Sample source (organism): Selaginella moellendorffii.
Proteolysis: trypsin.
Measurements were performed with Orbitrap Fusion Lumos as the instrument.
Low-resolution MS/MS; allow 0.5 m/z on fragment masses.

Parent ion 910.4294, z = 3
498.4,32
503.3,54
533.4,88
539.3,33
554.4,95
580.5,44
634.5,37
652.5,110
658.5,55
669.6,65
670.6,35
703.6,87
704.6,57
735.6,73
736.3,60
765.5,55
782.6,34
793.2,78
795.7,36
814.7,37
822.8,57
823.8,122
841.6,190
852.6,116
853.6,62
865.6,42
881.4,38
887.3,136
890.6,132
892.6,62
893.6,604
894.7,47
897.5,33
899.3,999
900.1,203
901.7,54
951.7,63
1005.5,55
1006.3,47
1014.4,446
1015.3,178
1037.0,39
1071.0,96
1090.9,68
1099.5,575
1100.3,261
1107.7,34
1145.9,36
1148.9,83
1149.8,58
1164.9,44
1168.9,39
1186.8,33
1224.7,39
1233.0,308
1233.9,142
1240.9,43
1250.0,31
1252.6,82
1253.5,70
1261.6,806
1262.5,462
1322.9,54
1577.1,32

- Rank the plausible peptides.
  AHGPAVGLPTEDDMGNSEVGHNALGAGR (near certain)

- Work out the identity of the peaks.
  y26^2 at 1261.6, y22^2 at 1099.5, y20^2 at 1014.4, y25^2 at 1233.0, y9 at 852.6, b6 at 533.4, b8 at 703.6, y23^2 at 1148.9, y16^2 at 793.2, y15^2 at 735.6, y10 at 951.7, y9 isotope at 853.6, y7 at 658.5, b10 at 901.7, y8 at 795.7